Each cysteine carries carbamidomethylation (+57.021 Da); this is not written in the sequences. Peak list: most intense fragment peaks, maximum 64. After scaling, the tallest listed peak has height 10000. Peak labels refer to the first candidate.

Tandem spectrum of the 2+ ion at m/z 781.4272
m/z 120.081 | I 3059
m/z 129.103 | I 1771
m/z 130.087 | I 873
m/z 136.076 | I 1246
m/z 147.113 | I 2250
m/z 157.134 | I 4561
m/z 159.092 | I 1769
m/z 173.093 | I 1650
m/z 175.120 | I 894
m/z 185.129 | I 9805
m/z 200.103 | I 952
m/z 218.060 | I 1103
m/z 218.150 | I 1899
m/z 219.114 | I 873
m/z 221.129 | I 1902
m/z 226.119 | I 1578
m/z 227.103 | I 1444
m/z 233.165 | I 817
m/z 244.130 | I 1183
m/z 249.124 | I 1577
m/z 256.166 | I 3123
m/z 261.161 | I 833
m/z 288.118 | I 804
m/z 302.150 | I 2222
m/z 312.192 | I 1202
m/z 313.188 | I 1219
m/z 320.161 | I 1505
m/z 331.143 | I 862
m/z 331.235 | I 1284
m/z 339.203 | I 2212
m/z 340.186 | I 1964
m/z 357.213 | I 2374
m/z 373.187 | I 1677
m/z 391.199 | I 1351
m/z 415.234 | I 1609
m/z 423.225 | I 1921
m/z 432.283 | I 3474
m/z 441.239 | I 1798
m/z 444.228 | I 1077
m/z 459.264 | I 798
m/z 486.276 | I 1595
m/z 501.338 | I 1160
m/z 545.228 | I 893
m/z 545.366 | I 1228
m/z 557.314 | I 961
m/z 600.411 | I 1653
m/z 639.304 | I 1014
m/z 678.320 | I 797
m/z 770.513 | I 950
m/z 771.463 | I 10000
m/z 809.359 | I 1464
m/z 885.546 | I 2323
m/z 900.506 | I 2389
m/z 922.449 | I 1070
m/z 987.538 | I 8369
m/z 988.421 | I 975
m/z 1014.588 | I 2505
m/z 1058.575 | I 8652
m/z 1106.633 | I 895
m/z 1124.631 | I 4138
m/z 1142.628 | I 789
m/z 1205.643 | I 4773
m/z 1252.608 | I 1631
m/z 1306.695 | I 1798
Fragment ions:
m/z 120.08: immonium F
m/z 129.10: y1-H2O
m/z 130.09: y1-NH3
m/z 147.11: y1
m/z 157.13: a2
m/z 173.09: int(AT)
m/z 185.13: b2
m/z 218.15: y2
m/z 219.11: int(FA)
m/z 221.13: int(TF-CO)
m/z 226.12: int(AAT-H2O)
m/z 227.10: int(EP)
m/z 244.13: int(AAT)
m/z 249.12: int(TF)
m/z 256.17: b3
m/z 288.12: int(ASE)
m/z 302.15: int(ATF-H2O)
m/z 320.16: int(ATF)
m/z 331.24: y3
m/z 339.20: b4-H2O
m/z 340.19: int(PEI)
m/z 357.21: b4
m/z 391.20: int(AATF)
m/z 432.28: y4
m/z 441.24: int(PEIT)
m/z 486.28: b5-H2O
m/z 545.37: y5
m/z 557.31: b6-H2O
m/z 771.46: y7
m/z 900.51: y8
m/z 987.54: y9
m/z 1058.58: y10
m/z 1205.64: y11
m/z 1306.70: y12
Candidates:
1. LAATFASEPEITIAK (99%)
PTMs: none
Formula: C71H116N16O23
Calculated mass: 1560.8399 Da
Precursor mass error: -0.0 ppm
Share of listed intensity explained: 71%
Cleavages seen: 12 of 14

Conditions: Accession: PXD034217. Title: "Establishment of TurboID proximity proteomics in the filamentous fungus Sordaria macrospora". The sample was sourced from Sordaria macrospora. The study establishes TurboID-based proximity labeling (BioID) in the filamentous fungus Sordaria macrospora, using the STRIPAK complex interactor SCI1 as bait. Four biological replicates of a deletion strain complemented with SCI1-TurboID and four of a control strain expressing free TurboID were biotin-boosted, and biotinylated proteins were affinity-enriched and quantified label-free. For digestion, trypsin was used. Spectrometer: Q Exactive HF. Fragment m/z values are singly charged equivalents where a charge could be assigned, and as recorded otherwise.